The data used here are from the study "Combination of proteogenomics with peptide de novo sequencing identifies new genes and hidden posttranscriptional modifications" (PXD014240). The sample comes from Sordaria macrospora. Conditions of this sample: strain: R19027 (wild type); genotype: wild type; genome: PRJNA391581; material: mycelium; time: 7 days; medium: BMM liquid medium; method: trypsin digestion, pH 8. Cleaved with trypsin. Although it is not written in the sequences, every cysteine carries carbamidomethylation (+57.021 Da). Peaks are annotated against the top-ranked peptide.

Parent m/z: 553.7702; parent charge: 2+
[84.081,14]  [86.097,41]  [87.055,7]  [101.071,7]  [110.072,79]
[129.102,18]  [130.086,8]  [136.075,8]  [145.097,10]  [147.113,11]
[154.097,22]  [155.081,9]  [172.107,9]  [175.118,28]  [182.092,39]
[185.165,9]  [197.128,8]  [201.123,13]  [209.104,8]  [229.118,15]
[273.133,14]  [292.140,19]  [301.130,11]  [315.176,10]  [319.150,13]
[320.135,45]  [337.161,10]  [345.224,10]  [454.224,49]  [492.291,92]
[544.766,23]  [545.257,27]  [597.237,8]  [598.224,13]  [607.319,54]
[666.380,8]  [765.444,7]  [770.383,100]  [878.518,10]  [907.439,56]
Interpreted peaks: 175.12 (y1); 345.22 (y3); 492.29 (y4); 607.32 (y5); 770.38 (y6); 907.44 (y7); 454.22 (y7^2); 337.16 (b3); 182.09 (b2-18); 319.15 (b3-18); 320.14 (b3-17); 597.24 (b5-18); 598.22 (b5-17); 101.07 (a1); 172.11 (a2); 544.77 (prec-18^2); 545.26 (prec-17^2); 209.10 (int(AH)); 273.13 (int(HY-28)); 301.13 (int(HY)); 86.10 (immonium L/I); 110.07 (immonium H); 136.08 (immonium Y)
Best match: QAHYDFGLR
Confidence: secure, 99%
Chemical formula: C50H71N15O14
Cleavages seen: 6 of 8
Protein: Dynein heavy chain, cytoplasmic (SMACR_00761, A0A8S9A2I0)
Location: 2114-2122
Measured neutral mass: 1105.526 Da